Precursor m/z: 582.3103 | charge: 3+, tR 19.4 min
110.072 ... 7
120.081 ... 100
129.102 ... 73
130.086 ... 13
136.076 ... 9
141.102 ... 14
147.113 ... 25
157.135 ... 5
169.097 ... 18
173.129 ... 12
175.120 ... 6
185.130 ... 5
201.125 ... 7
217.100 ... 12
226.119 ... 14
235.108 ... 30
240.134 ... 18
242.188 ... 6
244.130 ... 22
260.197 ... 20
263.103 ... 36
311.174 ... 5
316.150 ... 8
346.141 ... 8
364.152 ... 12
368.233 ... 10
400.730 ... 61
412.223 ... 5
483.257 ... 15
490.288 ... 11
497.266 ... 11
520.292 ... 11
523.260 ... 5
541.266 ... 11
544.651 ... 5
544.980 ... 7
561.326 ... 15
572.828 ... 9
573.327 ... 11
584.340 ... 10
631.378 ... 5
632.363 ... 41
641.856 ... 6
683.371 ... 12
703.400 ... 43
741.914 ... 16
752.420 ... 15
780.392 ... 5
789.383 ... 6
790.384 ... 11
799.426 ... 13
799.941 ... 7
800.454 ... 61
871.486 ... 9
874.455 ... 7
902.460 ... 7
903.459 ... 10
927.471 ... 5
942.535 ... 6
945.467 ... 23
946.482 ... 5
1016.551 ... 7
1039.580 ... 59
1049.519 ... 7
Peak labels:
120.081	Imm-F
129.102	y1-H2O
130.086	y1-NH3
141.102	internal-PA-CO
147.113	y1
169.097	internal-PA
173.129	internal-TV-CO
201.125	internal-TV
235.108	a2
240.134	internal-PAA
242.188	y2-H2O
244.130	internal-DK
260.197	y2
263.103	b2
311.174	internal-AAPA
316.150	internal-DTV
346.141	b3-H2O
364.152	b3
368.233	internal-KPAA
400.730	y8²⁺
412.223	internal-DKPA
490.288	y4
520.292	y11²⁺
541.266	internal-PAAATQ(deam)
561.326	y5
584.340	y12²⁺
632.363	y6
641.856	y13²⁺
703.400	y7
741.914	y15²⁺
799.426	y16²⁺
800.454	y8
871.486	y9
942.535	y10
945.467	b9
1039.580	y11
Likeliest peptide: FDTVDKPAAPAAATQ(deam)LK - 98%
Modifications: deamidation on Q15
Monoisotopic mass: 1743.9043 Da
Explained intensity: 79%
Bonds covered: 15 of 16
Protein match: S-layer protein (slp, Q6M088)
Observed mass: 1743.909 Da
Order not shown by the fragments: T14-Q15

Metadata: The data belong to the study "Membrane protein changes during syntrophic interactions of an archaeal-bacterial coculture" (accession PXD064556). The study's record names Nitratidesulfovibrio vulgaris str. Hildenborough and Methanococcus maripaludis S2. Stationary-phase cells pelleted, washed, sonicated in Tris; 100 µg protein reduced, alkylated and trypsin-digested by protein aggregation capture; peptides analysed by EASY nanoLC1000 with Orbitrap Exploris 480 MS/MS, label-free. Sample conditions: treatment: monoculture; material: whole cells; medium: CCMA medium, anaerobic, 37 °C; time: stationary phase. Proteolysis: trypsin. Acquisition details: instrument Orbitrap Exploris 480, fragmentation HCD.